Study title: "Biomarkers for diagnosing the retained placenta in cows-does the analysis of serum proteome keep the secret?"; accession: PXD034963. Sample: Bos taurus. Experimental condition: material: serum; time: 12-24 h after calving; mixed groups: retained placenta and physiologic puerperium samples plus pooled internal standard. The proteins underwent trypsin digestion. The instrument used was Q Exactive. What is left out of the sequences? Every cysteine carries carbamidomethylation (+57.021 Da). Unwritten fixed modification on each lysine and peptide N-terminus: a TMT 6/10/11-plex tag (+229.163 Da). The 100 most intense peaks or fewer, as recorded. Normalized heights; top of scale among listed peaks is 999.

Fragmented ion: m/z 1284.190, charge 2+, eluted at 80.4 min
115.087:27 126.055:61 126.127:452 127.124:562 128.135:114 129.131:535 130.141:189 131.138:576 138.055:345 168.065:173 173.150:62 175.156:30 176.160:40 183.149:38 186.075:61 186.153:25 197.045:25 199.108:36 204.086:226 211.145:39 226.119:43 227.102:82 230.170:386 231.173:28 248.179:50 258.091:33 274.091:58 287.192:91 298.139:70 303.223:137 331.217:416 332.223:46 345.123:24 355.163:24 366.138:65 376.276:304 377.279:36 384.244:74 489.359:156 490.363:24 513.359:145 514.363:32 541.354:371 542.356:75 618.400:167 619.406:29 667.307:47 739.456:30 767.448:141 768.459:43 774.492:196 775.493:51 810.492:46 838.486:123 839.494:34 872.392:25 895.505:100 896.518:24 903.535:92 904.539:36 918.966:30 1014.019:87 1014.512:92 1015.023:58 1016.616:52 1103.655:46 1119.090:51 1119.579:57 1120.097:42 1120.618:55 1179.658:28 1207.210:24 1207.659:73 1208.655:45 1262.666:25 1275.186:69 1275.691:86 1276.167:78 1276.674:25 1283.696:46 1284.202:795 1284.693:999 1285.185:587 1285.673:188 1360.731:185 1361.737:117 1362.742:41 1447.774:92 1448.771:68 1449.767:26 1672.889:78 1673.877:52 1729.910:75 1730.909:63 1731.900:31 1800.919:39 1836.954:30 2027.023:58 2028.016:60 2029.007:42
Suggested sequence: TPLPEAGPQSPCSLEGVEIK, high
Share of listed intensity explained: 62%
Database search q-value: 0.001
Organism: Bos taurus
Observed mass: 2566.365 Da
Specificity: one end was not made by the enzyme
Fragment ions: {"131.138": "reporter", "127.124": "reporter", "129.131": "reporter", "126.127": "reporter", "331.217": "b1", "230.170": "whole tag", "541.354": "b3", "376.276": "y1", "774.492": "y5", "130.141": "reporter", "1360.731": "y10", "618.400": "y3", "489.359": "y2", "513.359": "a3", "767.448": "b5", "303.223": "a1", "838.486": "b6", "1361.737": "y10 isotope", "128.135": "reporter", "895.505": "b7", "1447.774": "y11", "903.535": "y6", "1014.019": "y17^2+", "1275.691": "precursor-18^2+ isotope", "227.102": "int(PE)", "1672.889": "y13", "542.356": "b3 isotope", "1729.910": "y14", "1207.659": "b10", "298.139": "int(PEA)", "1275.186": "precursor-18^2+", "1448.771": "y11 isotope", "1730.909": "y14 isotope", "2028.016": "y17 isotope", "2027.023": "y17", "1120.618": "b9", "1016.616": "y7", "775.493": "y5 isotope", "1119.090": "y19^2+", "1103.655": "y8", "332.223": "b1 isotope", "810.492": "a6", "1208.655": "b10 isotope", "226.119": "int(PQ)", "2029.007": "y17 2nd isotope", "1362.742": "y10 2nd isotope", "1800.919": "y15", "211.145": "int(PL)", "183.149": "int(PL-28)", "199.108": "int(PE-28)", "904.539": "y6 isotope", "377.279": "y1 isotope", "839.494": "b6 isotope", "258.091": "int(PC)", "514.363": "a3 isotope", "1731.900": "y14 2nd isotope", "739.456": "a5", "619.406": "y3 isotope", "1179.658": "a10", "231.173": "whole tag isotope", "1449.767": "y11 2nd isotope", "490.363": "y2 isotope", "345.123": "int(SPC)", "355.163": "int(PEAG)"}